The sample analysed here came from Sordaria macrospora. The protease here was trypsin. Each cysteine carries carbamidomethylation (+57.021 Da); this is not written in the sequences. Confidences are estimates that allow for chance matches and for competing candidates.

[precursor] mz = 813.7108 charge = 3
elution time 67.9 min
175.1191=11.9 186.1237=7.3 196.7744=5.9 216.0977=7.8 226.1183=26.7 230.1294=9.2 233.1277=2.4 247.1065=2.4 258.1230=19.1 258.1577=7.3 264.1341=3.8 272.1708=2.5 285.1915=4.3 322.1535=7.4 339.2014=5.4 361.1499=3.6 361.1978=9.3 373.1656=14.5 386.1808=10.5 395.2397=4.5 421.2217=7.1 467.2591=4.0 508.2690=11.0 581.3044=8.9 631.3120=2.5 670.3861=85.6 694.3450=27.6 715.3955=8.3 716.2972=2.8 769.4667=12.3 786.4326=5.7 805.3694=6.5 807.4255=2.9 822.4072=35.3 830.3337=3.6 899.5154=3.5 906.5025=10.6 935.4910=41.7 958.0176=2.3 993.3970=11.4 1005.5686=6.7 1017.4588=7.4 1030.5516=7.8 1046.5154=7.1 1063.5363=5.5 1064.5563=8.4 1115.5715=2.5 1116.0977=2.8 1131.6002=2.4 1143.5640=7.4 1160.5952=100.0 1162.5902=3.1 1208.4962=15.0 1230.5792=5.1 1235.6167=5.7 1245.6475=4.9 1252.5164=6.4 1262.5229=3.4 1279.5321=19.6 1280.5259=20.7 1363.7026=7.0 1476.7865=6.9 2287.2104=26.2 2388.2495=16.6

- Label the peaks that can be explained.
  y1	175.1191
int. NT	216.0977
int. PQ	226.1183
int. PQI	339.2014
y2	361.1978
int. PQIQ	467.2591
y3	508.2690
y4	694.3450
b6	716.2972
y5-NH3	805.3694
y5	822.4072
b7	830.3337
y6	935.4910
b8	993.3970
y7-NH3	1046.5154
y7	1063.5363
y8-NH3	1143.5640
y8	1160.5952
b11	1208.4962
b12-NH3	1262.5229
b12	1279.5321
b12 13C	1280.5259

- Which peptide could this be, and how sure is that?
  ANTEYHNYSAGAPQIQWFWR 99%
Looks chimeric with: M[+15.9949]SMMTMLAPASLAEK (2+, m/z 814.38): y7 715.3955, y8 786.4326, y9 899.5154, y10 1030.5516, y11 1131.6002